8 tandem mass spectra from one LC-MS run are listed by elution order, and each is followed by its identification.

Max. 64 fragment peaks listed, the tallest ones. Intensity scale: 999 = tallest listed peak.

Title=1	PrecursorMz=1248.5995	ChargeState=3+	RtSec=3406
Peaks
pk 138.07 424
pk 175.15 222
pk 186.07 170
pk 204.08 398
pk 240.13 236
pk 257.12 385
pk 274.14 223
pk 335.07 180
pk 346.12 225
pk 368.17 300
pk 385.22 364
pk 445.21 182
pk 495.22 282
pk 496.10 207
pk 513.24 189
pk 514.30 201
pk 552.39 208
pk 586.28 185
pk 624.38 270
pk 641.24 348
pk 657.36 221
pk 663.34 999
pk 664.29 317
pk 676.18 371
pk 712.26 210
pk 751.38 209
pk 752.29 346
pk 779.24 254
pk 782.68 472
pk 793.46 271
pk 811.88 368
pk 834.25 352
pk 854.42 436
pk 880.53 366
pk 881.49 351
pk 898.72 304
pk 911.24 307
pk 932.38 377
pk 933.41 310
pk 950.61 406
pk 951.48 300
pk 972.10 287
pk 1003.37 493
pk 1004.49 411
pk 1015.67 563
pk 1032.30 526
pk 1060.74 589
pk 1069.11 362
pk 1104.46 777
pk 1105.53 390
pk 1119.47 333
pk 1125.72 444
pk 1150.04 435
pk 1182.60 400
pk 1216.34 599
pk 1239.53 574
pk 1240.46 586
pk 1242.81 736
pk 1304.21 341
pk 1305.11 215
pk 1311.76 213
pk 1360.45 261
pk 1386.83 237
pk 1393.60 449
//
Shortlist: {"QQQQQQQQQQQQEAWLSSTSLQTAFQANHSTK": 0.90}
Modified residues: none
Monoisotopic mass: 3742.7684 Da
Explained intensity: 30%
Backbone bonds with an ion: 14 of 31
Peak assignments:
mz,ion
335.07,y3+
586.28,y5+
657.36,y6+
932.38,y8+
1003.37,y9+
1104.46,y10+
854.42,y16++
911.24,y17++
779.24,y21+++
1360.45,y24++
257.12,b2+
385.22,b3+
513.24,b4+
641.24,b5+
240.13,b2-NH3+
495.22,b4-H2O+
751.38,b6-H2O+
1311.76,b22-H2O++
1242.81,precursor-H2O+++
1105.53,y10+ isotope

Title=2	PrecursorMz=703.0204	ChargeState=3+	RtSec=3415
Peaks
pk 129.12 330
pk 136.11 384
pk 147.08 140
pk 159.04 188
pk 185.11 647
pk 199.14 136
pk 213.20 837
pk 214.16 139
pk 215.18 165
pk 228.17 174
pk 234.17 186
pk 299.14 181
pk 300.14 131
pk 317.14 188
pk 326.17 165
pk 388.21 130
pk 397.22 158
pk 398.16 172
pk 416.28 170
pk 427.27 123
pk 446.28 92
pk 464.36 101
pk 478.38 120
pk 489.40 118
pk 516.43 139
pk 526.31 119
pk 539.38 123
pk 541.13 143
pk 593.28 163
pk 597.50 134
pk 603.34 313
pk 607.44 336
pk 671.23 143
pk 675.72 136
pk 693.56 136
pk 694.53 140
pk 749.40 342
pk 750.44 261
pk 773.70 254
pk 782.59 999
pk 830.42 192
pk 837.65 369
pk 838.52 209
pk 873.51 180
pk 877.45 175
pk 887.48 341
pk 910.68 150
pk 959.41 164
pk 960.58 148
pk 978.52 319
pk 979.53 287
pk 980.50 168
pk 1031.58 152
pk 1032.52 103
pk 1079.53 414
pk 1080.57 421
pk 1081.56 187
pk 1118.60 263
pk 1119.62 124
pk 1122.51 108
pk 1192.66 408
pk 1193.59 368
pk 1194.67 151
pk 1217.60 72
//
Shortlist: {"TGSAVQPGSGFSGTTDFIHLK": 0.90}
Modified residues: none
Monoisotopic mass: 2106.0382 Da
Explained intensity: 27%
Backbone bonds with an ion: 9 of 20
Peak assignments:
mz,ion
147.08,y1+
397.22,y3+
199.14,y3++
873.51,y7+
1031.58,y9+
1118.60,y10+
782.59,y15++
159.04,b2+
317.14,b4+
416.28,b5+
129.12,y1-H2O+
228.17,b3-H2O+
299.14,b4-H2O+
398.16,b5-H2O+
526.31,b6-H2O+
1217.60,b14-NH3+
388.21,a5+
1032.52,y9+ isotope
1119.62,y10+ isotope

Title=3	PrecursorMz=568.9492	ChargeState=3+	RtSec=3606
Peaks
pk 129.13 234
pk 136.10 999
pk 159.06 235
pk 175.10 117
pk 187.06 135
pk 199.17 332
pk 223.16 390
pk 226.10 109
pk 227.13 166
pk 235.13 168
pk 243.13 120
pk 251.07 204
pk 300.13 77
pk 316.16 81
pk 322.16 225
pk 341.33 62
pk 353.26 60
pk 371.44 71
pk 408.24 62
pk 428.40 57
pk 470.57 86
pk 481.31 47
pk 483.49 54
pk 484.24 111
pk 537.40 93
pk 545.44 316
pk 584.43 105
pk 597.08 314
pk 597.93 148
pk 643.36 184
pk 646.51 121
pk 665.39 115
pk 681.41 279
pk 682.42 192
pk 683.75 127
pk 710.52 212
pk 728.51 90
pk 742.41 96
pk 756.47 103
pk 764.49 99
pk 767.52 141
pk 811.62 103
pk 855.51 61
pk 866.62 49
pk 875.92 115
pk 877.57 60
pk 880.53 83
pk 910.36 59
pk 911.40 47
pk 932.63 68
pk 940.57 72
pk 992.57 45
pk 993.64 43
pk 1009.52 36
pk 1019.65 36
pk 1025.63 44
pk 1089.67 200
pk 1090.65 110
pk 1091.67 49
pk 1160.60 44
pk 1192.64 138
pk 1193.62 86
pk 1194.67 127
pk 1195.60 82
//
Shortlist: {"YSYVCPDLVKEFNK": 0.99}
Modified residues: none
Monoisotopic mass: 1703.8229 Da
Explained intensity: 43%
Backbone bonds with an ion: 10 of 13
Peak assignments:
mz,ion
408.24,y3+
537.40,y4+
665.39,y5+
764.49,y6+
877.57,y7+
992.57,y8+
1089.67,y9+
545.44,y9++
1192.64,y10+
597.08,y10++
646.51,y11++
251.07,b2+
129.13,y1-H2O+
243.13,y2-H2O+
223.16,a2+
136.10,imm(Y)
1090.65,y9+ isotope
1193.62,y10+ isotope

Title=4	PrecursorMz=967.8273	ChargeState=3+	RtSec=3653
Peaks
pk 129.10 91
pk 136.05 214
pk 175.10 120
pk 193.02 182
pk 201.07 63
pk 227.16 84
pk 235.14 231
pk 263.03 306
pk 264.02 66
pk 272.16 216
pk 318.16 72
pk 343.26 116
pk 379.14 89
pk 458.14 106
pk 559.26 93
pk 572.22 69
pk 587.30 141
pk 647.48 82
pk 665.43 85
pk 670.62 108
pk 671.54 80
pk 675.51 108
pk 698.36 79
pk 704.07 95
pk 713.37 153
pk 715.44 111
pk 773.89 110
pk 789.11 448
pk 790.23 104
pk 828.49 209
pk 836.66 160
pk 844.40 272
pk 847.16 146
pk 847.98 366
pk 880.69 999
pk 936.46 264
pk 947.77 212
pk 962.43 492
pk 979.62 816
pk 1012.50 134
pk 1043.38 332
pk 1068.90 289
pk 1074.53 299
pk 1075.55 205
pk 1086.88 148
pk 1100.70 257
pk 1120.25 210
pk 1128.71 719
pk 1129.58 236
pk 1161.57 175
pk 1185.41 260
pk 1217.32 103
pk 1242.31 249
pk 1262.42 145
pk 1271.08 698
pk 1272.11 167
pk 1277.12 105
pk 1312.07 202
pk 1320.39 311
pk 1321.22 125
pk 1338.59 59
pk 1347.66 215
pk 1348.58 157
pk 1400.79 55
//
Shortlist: {"VYVGNLGNNGNKTELERAFGYYGPLR": 0.90}
Modified residues: none
Monoisotopic mass: 2900.4569 Da
Explained intensity: 37%
Backbone bonds with an ion: 7 of 25
Peak assignments:
mz,ion
175.10,y1+
836.66,y14++
1128.71,y20++
1185.41,y21++
1242.31,y22++
1271.08,y23++
1320.39,y24++
880.69,y24+++
263.03,b2+
587.30,y5-H2O+
235.14,a2+
1074.53,a11+
1043.38,y9+ or y18++
136.05,imm(Y)

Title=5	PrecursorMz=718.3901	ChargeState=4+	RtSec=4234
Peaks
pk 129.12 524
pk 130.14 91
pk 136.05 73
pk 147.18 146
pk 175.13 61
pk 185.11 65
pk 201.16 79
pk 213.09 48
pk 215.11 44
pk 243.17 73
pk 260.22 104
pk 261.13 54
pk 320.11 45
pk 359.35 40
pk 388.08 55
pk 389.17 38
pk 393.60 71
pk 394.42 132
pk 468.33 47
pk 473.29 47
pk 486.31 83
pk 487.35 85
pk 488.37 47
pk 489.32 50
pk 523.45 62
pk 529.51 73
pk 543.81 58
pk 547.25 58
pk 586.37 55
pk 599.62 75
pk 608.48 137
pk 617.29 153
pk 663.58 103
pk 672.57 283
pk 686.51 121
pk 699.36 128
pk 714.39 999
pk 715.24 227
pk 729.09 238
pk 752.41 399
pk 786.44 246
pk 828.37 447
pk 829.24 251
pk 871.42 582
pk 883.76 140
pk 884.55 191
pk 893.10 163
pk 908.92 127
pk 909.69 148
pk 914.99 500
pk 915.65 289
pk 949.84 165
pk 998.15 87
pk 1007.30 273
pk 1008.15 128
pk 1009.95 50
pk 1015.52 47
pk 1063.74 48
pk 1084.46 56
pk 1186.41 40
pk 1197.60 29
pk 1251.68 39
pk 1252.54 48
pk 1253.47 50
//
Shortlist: {"QLEDQLQQKSKEISQFVNKPNLQK": 0.90}
Modified residues: none
Monoisotopic mass: 2869.5298 Da
Explained intensity: 32%
Backbone bonds with an ion: 6 of 23
Peak assignments:
mz,ion
147.18,y1+
388.08,y3+
608.48,y10++
914.99,y23+++
486.31,b4+
828.37,b14++
1015.52,b17++
129.12,y1-H2O+
1197.60,y10-H2O+
468.33,b4-H2O+
883.76,b15-H2O++
699.36,a6+ or y12-H2O++
871.42,y22-H2O+++ or y15-H2O++
908.92,b23+++ or y23-H2O+++

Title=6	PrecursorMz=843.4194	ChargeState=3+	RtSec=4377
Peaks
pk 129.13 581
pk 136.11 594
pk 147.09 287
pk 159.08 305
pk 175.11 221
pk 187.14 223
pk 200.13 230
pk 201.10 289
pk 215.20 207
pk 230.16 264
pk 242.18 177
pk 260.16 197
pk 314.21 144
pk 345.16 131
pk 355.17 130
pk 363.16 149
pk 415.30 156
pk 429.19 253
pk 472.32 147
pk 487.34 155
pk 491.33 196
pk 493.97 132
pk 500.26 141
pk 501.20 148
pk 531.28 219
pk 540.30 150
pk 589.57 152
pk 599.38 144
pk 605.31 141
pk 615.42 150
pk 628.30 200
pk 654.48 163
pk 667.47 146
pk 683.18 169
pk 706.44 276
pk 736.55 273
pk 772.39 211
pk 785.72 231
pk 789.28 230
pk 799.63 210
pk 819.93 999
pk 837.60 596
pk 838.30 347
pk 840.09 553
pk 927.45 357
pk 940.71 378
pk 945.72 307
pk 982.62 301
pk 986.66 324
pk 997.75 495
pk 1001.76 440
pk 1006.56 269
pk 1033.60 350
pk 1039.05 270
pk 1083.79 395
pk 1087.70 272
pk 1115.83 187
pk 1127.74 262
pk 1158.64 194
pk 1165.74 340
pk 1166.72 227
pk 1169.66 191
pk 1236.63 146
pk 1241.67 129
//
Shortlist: {"QAYTANNSSQVQAAMKGFEEIIK": 0.98}
Modified residues: none
Monoisotopic mass: 2527.2377 Da
Explained intensity: 36%
Backbone bonds with an ion: 11 of 22
Peak assignments:
mz,ion
147.09,y1+
260.16,y2+
187.14,y3++
1165.74,y10+
1236.63,y11+
840.09,y15++
589.57,y16+++
940.71,y17++
997.75,y18++
1083.79,y20++
200.13,b2+
363.16,b3+
129.13,y1-H2O+
242.18,y2-H2O+
345.16,b3-H2O+
683.18,y12++ or y19-H2O+++
837.60,precursor-H2O+++
136.11,imm(Y)
1166.72,y10+ isotope

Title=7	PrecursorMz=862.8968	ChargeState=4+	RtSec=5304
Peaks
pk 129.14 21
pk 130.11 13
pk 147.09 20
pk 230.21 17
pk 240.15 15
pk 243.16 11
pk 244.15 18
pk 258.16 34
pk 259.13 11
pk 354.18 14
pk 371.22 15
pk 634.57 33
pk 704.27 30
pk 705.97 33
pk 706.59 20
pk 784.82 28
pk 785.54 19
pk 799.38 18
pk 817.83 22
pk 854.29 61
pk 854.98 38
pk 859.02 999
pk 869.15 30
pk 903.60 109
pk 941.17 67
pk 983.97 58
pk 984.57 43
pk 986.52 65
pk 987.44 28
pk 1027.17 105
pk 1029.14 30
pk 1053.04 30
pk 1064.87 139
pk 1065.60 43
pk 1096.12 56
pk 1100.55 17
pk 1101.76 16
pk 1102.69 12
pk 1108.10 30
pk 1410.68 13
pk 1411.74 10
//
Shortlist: {"QELEEICHDLEARVEEEEERCQYLQAEK": 0.90}
Modified residues: none
Monoisotopic mass: 3447.5559 Da
Explained intensity: 20%
Backbone bonds with an ion: 9 of 27
Peak assignments:
mz,ion
147.09,y1+
634.57,y10++
704.27,y17+++
784.82,y19+++
983.97,y24+++
1064.87,y26+++
371.22,b3+
705.97,b12++
1027.17,b17++
129.14,y1-H2O+

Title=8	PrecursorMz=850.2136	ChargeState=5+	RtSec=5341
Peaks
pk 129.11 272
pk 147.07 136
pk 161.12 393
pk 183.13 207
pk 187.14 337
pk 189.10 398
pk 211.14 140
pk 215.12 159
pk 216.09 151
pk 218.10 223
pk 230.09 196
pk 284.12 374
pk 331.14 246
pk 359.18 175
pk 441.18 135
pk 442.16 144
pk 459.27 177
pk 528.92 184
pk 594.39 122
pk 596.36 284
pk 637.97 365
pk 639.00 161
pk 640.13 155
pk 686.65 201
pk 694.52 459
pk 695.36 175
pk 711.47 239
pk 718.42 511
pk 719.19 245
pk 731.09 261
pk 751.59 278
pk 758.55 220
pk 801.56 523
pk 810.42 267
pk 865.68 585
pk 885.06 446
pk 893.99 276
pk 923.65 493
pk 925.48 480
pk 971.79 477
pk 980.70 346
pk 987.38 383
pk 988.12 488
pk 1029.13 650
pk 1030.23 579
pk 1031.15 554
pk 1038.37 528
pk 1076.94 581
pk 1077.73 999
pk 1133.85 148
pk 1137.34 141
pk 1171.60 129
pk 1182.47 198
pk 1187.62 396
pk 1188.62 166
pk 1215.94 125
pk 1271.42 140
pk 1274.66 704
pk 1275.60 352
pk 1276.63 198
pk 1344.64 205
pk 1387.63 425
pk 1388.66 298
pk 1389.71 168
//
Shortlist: {"TSLGPNGLDKMMVDKDGDVTITNDGATILSMMDVDHQIAK": 0.99}
Modified residues: none
Monoisotopic mass: 4246.0266 Da
Explained intensity: 51%
Backbone bonds with an ion: 19 of 39
Peak assignments:
mz,ion
147.07,y1+
218.10,y2+
331.14,y3+
459.27,y4+
230.09,y4++
596.36,y5+
711.47,y6+
810.42,y7+
925.48,y8+
528.92,y9++
1187.62,y10+
594.39,y10++
1274.66,y11+
637.97,y11++
1387.63,y12+
694.52,y12++
801.56,y14++
865.68,y16++
189.10,b2+
359.18,b4+
1344.64,b13+
987.38,b19++
1038.37,b20++
129.11,y1-H2O+
284.12,b3-H2O+
1029.13,b20-H2O++
161.12,a2+
1188.62,y10+ isotope
1275.60,y11+ isotope
1388.66,y12+ isotope

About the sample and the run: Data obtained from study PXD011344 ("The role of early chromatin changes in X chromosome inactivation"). This one is from Mus musculus. Experimental condition: strain: TX1072 female embryonic stem cell line or derived clone; material: embryonic stem cell nuclear extract; extract: anti-FLAG immunoprecipitation, on-bead digest. The protein sample was treated with trypsin for digestion. These are HCD spectra acquired on Orbitrap Fusion. Fragment m/z values are accurate only to about 0.5.